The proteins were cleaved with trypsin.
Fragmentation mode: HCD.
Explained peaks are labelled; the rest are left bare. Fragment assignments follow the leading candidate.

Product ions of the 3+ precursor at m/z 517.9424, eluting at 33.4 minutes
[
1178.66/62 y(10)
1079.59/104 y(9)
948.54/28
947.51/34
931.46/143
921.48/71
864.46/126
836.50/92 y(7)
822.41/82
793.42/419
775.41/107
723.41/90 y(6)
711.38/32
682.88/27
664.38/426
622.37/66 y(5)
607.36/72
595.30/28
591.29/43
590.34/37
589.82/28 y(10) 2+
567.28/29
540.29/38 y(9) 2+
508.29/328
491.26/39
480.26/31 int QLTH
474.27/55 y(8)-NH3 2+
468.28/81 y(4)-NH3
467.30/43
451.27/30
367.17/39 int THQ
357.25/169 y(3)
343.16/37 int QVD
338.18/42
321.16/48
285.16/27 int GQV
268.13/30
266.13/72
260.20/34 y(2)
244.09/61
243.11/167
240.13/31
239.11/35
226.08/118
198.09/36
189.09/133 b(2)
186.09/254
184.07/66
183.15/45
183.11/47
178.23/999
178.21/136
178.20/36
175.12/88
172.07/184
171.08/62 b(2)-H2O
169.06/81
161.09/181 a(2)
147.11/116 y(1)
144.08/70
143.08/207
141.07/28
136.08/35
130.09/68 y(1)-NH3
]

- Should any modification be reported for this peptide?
  No, there is none to report.

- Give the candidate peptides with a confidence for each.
  STGQVDQLTHQPIK (99%)